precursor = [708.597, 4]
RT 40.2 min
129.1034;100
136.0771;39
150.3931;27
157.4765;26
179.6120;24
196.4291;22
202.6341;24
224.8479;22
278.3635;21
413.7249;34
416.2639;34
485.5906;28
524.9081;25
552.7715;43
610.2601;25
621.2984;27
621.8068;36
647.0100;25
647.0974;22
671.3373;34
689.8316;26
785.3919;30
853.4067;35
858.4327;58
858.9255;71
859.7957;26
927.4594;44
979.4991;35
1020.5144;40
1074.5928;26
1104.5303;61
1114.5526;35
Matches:
1. KQQGYSTVSHFN(+0.98)IVHYDC(+57.02)HLAAVR, probability 85%
Modified residues: deamidation on N12 and carbamidomethylation on C18; Molecular formula: C125H187N37O37S; Calculated monoisotopic mass: 2830.3609 Da; Share of listed intensity explained: 35%; Neutral mass: 2830.359 Da
Peaks accounted for:
y9	1104.53
y14++	858.43
y9++	552.77
immonium Y	136.08
b22+++	853.41
b9	979.50
y7++	413.72
y4	416.26
y10++	621.30
b12++	689.83

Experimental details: Enzyme used for proteolysis: trypsin. Run on Orbitrap Exploris 480, fragmented with HCD.